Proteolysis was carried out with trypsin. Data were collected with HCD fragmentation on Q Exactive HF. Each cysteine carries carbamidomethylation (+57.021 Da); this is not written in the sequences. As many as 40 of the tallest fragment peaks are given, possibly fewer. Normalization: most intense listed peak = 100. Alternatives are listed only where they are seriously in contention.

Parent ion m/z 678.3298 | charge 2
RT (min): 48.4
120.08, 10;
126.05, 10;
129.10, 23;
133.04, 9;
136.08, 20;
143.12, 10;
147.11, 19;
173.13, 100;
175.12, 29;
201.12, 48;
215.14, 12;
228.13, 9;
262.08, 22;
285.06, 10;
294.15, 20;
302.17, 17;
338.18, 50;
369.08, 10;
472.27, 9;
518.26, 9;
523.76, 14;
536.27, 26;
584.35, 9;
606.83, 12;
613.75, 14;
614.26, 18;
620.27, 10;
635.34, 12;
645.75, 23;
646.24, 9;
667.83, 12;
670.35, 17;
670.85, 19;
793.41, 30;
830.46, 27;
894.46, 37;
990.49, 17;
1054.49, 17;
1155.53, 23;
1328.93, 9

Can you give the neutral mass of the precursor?
Applying (m/z − 1.00728) × 2 yields 1354.645 Da.

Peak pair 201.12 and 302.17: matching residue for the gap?
The gap is 101.05, which matches threonine (T), residue mass 101.05.

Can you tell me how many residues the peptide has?
A total of 12 residues.

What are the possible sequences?
SLTCTSAVEIM[Oxidation]K
Match confidence: near certain
Other possibilities: none

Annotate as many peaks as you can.
y1-18 (129.10); C(cam) immonium (133.04); y1 (147.11); a2 (173.13); b2 (201.12); internal LT (215.14); internal TC (262.08); y2 (294.15); b3 (302.17); y4-64 (472.27); y4-18 (518.26); y4 (536.27); y5 (635.34); y7 (793.41); y8-64 (830.46); y8 (894.46); y9-64 (990.49); y9 (1054.49); y10 (1155.53)

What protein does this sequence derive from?
Ribosomal protein S6 kinase alpha-5 (RPS6KA5, O75582), residues 628 to 639.

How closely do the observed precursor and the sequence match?
The deviation from the calculated m/z of 678.3309 is -1.6 ppm.